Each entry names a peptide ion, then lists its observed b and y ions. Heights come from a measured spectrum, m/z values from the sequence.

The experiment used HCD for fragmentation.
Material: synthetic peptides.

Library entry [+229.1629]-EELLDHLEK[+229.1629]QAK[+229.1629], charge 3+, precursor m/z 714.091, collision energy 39
1208.636=1 <b8>; 1174.756=1 <y6>; 1079.593=2 <b7>; 1061.672=3 <y5>; 966.509=4 <b6>;
932.629=2 <y4>; 891.530=2 <y11(2+)>; 882.998=2 <b11(2+)>; 847.480=3 <b10(2+)>; 829.450=28 <b5>;
827.009=2 <y10(2+)>; 783.451=3 <b9(2+)>; 770.467=3 <y9(2+)>; 714.424=100 <b4>; 656.411=28 <y7(2+)>;
604.822=1 <b8(2+)>; 601.339=11 <b3>; 587.882=7 <y6(2+)>; 575.371=8 <y3>; 531.340=7 <y5(2+)>;
488.255=15 <b2>; 483.758=3 <b6(2+)>; 466.818=8 <y4(2+)>; 447.313=9 <y2>; 376.276=18 <y1>;
359.213=9 <b1>

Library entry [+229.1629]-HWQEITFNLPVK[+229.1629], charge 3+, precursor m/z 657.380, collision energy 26
1398.737=6 <b9>; 1285.653=5 <b8>; 1171.610=3 <b7>; 1047.640=2 <y7>; 1024.541=5 <b6>;
946.592=3 <y6>; 923.494=11 <b5>; 810.410=5 <b4>; 799.524=7 <y5>; 699.872=39 <b9(2+)>;
685.481=7 <y4>; 681.367=3 <b3>; 643.330=49 <b8(2+)>; 586.309=6 <b7(2+)>; 572.397=100 <y3>;
553.308=2 <b2>; 512.774=16 <b6(2+)>; 475.344=7 <y2>; 462.250=11 <b5(2+)>; 405.708=12 <b4(2+)>;
376.276=11 <y1>; 367.229=2 <b1>; 343.244=3 <y4(2+)>; 341.187=1 <b3(2+)>; 286.702=24 <y3(2+)>

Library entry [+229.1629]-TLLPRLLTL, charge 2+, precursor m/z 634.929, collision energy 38
1036.708=1 <b7>; 938.640=20 <y8>; 825.556=14 <y7>; 712.472=27 <y6>; 615.419=2 <y5>;
569.381=26 <b8(2+)>; 557.386=100 <b3>; 518.858=22 <b7(2+)>; 462.316=11 <b6(2+)>; 444.302=40 <b2>;
405.774=55 <b5(2+)>; 346.234=2 <y3>; 331.218=39 <b1>; 233.150=38 <y2>; 132.102=5 <y1>

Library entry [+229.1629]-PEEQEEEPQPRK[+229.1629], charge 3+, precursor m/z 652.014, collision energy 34
1100.495=23 <b7>; 971.452=13 <b6>; 854.541=3 <y5>; 842.409=9 <b5>; 814.410=3 <y11(2+)>;
789.883=1 <b11(2+)>; 749.889=7 <y10(2+)>; 713.367=4 <b4>; 685.367=6 <y9(2+)>; 629.430=2 <y3>;
621.338=2 <y8(2+)>; 585.308=6 <b3>; 556.817=12 <y7(2+)>; 492.295=31 <y6(2+)>; 456.266=6 <b2>;
427.774=100 <y5(2+)>; 376.276=3 <y1>; 315.218=3 <y3(2+)>

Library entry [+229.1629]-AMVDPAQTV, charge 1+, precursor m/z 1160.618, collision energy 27
1043.539=9 <b8>; 942.492=15 <b7>; 860.418=1 <y8>; 814.433=8 <b6>; 743.396=2 <b5>;
646.343=100 <b4>; 630.309=1 <y6>; 531.316=15 <b3>; 515.282=6 <y5>; 432.248=8 <b2>;
301.207=3 <b1>

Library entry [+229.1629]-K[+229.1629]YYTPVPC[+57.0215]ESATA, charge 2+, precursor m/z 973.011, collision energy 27
1596.850=2 <b9>; 1467.807=2 <b8>; 1210.724=100 <b6>; 1032.467=4 <y10>; 1014.602=34 <b4>;
931.419=11 <y9>; 928.487=45 <b12(2+)>; 913.555=13 <b3>; 877.963=50 <b11(2+)>; 842.444=46 <b10(2+)>;
798.928=43 <b9(2+)>; 750.491=6 <b2>; 735.298=83 <y7>; 734.407=13 <b8(2+)>; 654.392=4 <b7(2+)>;
638.245=1 <y6>; 605.865=76 <b6(2+)>; 587.428=9 <b1>; 478.214=2 <y5>; 191.103=7 <y2>

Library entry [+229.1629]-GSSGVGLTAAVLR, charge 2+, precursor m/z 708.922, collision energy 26
1242.725=61 <b12>; 1129.641=42 <b11>; 1043.621=23 <y11>; 1030.573=32 <b10>; 959.536=18 <b9>;
899.567=6 <y9>; 888.499=16 <b8>; 800.499=34 <y8>; 787.451=21 <b7>; 743.477=9 <y7>;
674.367=12 <b6>; 630.393=16 <y6>; 617.346=39 <b5>; 565.830=12 <y12(2+)>; 529.346=6 <y5>;
518.277=5 <b4>; 461.256=26 <b3>; 387.271=5 <y3>; 374.224=19 <b2>; 288.203=7 <y2>;
287.192=19 <b1>; 175.119=100 <y1>